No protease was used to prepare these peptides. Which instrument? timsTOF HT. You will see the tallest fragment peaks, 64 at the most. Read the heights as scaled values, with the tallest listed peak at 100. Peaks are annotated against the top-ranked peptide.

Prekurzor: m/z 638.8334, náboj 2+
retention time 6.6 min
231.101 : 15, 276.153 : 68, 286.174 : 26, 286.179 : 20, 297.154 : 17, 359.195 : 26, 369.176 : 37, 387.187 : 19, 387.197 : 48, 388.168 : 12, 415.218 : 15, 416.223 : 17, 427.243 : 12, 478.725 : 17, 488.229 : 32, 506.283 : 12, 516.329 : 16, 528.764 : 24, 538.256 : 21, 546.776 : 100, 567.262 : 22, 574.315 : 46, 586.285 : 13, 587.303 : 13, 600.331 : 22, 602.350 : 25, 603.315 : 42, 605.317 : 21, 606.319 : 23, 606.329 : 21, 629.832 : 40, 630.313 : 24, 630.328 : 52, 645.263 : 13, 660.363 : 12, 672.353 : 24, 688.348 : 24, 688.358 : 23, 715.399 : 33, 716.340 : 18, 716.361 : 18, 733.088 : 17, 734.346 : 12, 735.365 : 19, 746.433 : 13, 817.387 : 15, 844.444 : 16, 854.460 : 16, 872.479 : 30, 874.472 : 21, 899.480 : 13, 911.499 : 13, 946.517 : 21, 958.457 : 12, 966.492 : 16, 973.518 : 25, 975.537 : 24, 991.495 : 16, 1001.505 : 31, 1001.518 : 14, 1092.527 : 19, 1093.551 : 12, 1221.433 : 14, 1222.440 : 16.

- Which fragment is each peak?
  y9^2 at 546.776, y2 at 276.153, parent-17^2 at 630.328, y10^2 at 603.315, parent-18^2 at 629.832, b8 at 872.479, b3 at 286.174, int. TEK at 359.195, a9 at 973.518, b6 at 672.353, y9-17^2 at 538.256, y5 at 605.317, y3-18 at 387.187, y9 at 1092.527, y6-18 at 716.340, b8-18 at 854.460, y8 at 991.495, y7-18 at 844.444, b4 at 415.218, b9 at 1001.518, y5-18 at 587.303, y3-17 at 388.168, y6 at 734.346

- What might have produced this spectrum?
  1) AITEKETVEKE	99%

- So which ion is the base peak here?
  Peak at m/z 546.776, assigned y9^2: the last 9 residues (TEKETVEKE), charge 2+.

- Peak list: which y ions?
  y2, y5, y6, y8, y9 and y10.

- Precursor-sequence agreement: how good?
  m/z (calc) = 638.8352; error = -2.8 ppm.

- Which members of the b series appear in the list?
  b3, b4, b6, b8 and b9.